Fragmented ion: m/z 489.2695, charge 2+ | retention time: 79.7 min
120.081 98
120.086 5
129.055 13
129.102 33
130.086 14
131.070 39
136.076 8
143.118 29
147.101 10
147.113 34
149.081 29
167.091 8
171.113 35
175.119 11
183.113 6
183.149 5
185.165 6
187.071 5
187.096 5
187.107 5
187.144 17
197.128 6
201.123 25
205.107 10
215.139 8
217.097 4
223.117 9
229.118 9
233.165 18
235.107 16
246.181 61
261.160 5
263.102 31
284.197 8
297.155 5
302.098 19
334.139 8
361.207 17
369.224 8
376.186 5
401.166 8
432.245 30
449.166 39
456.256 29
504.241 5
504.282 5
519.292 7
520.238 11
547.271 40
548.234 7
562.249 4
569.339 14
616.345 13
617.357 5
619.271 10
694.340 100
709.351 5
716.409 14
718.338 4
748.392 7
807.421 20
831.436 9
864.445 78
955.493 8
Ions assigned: y1 +K (147.113) | y2 +V (246.181) | y3 +D (361.207) | y4 +A (432.245) | y5 +D (547.271) | y6 +F (694.340) | y7 +I (807.421) | y8 +G (864.445) | b2 +LG (171.113) | b3 +I (284.197) | y1-H2O (129.102) | y1-NH3 (130.086) | a2 (143.118) | internal DA (187.071) | internal IF-CO (233.165) | internal FD-CO (235.107) | internal IF (261.160) | internal FD (263.102) | internal DAD (302.098) | internal FDA (334.139) | internal IFD (376.186) | internal DADV (401.166) | internal FDAD (449.166) | F immonium (120.081)
Best hit: LGIFDADVK
Est. probability: 0.99
Precursor mass error: +1.5 ppm
Explained intensity: 65%
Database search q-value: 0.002
From protein: Glyceraldehyde-3-phosphate dehydrogenase (AXG93_4577s1050, A0A176W4W7)
Residues: 119-127
Peptide ends: one end was not made by the enzyme

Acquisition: Organism: Marchantia polymorpha. Peptides were produced with trypsin as the protease. Setup: Orbitrap Exploris 480, HCD.